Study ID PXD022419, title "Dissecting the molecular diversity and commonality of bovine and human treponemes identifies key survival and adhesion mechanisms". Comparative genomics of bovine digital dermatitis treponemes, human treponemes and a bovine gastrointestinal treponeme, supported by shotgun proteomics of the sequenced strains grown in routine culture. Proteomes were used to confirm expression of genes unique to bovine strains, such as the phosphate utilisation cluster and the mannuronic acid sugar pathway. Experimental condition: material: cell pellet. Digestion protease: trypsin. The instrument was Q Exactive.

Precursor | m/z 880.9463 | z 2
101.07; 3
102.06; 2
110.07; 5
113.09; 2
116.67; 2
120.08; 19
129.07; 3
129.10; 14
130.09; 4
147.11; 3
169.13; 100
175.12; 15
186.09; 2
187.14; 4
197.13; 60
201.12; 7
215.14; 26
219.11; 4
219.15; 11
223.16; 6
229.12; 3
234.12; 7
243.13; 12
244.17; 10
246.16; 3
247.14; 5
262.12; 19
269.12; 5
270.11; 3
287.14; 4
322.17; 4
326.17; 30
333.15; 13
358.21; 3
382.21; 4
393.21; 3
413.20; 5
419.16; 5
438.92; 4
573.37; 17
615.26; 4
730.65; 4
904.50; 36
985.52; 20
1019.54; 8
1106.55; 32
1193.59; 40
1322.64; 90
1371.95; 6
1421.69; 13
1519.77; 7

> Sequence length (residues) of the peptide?
Residues: 16.

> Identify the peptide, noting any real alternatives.
ELPVESSDTTETLLAR [99%]

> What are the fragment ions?
* 175.12 = y1+ +R
* 246.16 = y2+ +A
* 573.37 = y5+ +TLL
* 904.50 = y8+ +TTE
* 1019.54 = y9+ +D
* 1106.55 = y10+ +S
* 1193.59 = y11+ +S
* 1322.64 = y12+ +E
* 1421.69 = y13+ +V
* 243.13 = b2+ +EL
* 322.17 = b3-H2O+
* 102.06 = a1+
* 215.14 = a2+
* 169.13 = internal-PV-CO
* 197.13 = internal-PV
* 201.12 = internal-VE-CO
* 229.12 = internal-VE
* 326.17 = internal-PVE
* 413.20 = internal-PVES
* 615.26 = internal-PVESSD

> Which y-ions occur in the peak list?
y1, y2, y5, y8, y9, y10, y11, y12 and y13.

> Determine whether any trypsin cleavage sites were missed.
No site was missed.

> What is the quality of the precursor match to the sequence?
Calculated m/z 880.9493 implies an error of -3.4 ppm.